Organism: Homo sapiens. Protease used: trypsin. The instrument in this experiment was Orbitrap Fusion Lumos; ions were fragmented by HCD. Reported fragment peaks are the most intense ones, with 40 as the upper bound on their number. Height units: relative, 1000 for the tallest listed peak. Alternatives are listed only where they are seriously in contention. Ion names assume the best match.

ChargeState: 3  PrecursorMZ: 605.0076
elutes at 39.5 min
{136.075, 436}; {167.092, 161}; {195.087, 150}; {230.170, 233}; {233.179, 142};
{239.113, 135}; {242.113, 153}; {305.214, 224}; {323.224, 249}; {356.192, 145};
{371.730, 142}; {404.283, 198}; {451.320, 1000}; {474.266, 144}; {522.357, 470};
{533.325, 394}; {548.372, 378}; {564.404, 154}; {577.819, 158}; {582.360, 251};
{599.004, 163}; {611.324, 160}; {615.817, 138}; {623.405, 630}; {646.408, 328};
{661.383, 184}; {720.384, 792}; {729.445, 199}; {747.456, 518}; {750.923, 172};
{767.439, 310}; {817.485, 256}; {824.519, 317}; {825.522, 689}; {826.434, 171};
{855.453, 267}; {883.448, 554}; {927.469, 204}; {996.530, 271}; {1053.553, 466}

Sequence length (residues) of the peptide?
11 amino acid residues.

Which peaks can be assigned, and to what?
451.320 y1, 522.357 y2, 623.405 y3, 817.485 y5, 720.384 b4, 883.448 b5, 996.530 b6, 1053.553 b7, 371.730 y4-H2O++, 855.453 a5, 599.004 prec-H2O+++, 167.092 int(GH-CO), 195.087 int(GH), 239.113 int(HT), 136.075 Imm-Y, 305.214 cleaved tag

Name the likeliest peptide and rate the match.
(+304.21)-TAENYLGHTAK(+304.21) (confidence 99%)

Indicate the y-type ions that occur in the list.
y1, y2, y3 and y5.